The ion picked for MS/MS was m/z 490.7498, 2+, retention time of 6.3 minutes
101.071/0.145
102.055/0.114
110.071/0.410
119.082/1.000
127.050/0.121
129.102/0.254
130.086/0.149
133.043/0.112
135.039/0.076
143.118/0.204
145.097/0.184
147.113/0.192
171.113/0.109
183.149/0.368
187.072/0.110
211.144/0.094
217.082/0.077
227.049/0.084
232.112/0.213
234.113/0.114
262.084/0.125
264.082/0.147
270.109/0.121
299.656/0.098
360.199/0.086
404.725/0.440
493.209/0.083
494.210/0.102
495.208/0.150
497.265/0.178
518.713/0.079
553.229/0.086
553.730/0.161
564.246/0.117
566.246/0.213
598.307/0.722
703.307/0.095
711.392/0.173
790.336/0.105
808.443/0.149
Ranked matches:
  GDPITHQGR (very high, 99%)
Modifications: none; Molecular formula: C40H65N15O14; Theoretical neutral mass: 979.4835 Da; Explained intensity: 33%; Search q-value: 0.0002; Residues whose order the peaks leave open: G1-D2, Q7-R9
Marked peaks: y5 = 598.307, y7++ = 404.725, immonium H = 110.071, y4 = 497.265, y6 = 711.392, y7 = 808.443, immonium Q = 101.071, b3 = 270.109, y5++ = 299.656, y3 = 360.199

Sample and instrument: Proteins were proteolysed with trypsin. The instrument in this experiment was Orbitrap Exploris 480.